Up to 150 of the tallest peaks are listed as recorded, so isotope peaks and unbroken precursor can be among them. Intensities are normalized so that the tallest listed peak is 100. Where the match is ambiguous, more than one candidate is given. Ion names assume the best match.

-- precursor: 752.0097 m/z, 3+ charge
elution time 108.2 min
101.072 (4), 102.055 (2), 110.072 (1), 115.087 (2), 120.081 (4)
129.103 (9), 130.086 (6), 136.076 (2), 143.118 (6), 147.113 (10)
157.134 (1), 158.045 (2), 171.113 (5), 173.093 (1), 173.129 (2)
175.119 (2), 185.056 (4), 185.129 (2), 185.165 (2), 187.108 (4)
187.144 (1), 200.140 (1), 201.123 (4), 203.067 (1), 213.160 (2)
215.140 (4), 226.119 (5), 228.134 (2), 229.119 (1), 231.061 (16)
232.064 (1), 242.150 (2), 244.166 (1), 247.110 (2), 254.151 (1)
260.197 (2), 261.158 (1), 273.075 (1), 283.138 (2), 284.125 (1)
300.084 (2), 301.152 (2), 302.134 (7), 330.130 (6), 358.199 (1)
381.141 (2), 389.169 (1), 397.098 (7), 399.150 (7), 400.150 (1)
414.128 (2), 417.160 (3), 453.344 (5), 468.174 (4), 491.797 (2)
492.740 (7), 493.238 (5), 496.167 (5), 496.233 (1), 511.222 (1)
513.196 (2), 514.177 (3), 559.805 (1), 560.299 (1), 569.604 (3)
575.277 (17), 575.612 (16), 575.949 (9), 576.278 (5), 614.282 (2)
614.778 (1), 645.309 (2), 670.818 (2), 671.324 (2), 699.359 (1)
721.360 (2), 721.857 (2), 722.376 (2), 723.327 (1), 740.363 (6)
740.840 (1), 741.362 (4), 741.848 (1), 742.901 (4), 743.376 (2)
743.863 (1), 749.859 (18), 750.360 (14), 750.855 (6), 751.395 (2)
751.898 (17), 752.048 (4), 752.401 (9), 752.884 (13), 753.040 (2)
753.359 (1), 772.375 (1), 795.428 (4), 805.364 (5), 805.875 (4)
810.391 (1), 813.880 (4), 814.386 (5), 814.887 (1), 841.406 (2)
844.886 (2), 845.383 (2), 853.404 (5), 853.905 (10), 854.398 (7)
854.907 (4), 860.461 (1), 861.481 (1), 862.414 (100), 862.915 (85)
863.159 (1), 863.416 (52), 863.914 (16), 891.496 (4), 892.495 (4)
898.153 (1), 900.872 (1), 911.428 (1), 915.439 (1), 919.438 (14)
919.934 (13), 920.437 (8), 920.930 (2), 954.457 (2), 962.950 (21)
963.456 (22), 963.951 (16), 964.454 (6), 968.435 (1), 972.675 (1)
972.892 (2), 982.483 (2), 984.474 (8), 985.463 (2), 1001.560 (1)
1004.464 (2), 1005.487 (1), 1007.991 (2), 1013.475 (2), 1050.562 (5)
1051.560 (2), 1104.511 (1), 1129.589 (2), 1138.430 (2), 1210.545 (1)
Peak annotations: y1 +R at 175.119, y8 at 984.474, y8(2+) at 492.740, y10(2+) +QD at 614.282, y11(2+) +L at 670.818, y13(2+) +GT at 749.859, y14(2+) +Q at 813.880, y15(2+) +P at 862.414, y16(2+) +N at 919.438, y17(2+) +S at 962.950, b2 +N[Deamidated]D at 231.061, b3 +V at 330.130, b4 +S at 417.160, y14-NH3(2+) at 805.364, y15-H2O(2+) at 853.404, y15-NH3(2+) at 853.905, b4-H2O at 399.150, b5-H2O at 513.196, b5-NH3 at 514.177, a2 at 203.067, a3 at 302.134, a4 at 389.169, VS internal at 187.108, TL-CO internal at 187.144, TL internal at 215.140, PQ internal at 226.119, LQ internal at 242.150, PQG internal at 283.138, VSN internal at 301.152, imm Q at 101.072, imm F at 120.081, b2 13C at 232.064, b4-H2O 13C at 400.150, y8(2+) 13C at 493.238, y11(2+) 13C at 671.324, y13(2+) 13C at 750.360, y13(2+) 13C2 at 750.855, y14(2+) 13C at 814.386, y14(2+) 13C2 at 814.887, y15(2+) 13C at 862.915, y15(2+) 13C2 at 863.416, y15(2+) 13C3 at 863.914, y16(2+) 13C at 919.934, y16(2+) 13C2 at 920.437, y17(2+) 13C at 963.456, y17(2+) 13C2 at 963.951, y17(2+) 13C3 at 964.454
ID: N[Deamidated]DVSNPQGTLQDGTSRFTC[Carbamidomethyl]R - 0.99
Modifications: deamidation on N1 and carbamidomethylation on C19 | Chemical formula: C90H144N30O36S | Calculated mass: 2253.0080 Da | Precursor mass error: -0.3 ppm | Matched intensity: 62% | Cleavages seen: 10 of 19 | Source protein: Alcohol dehydrogenase 1A (ADH1A, P07327) | Taxon: Homo sapiens

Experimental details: This one is from Homo sapiens. Digestion enzyme: trypsin. Spectra were acquired by HCD fragmentation.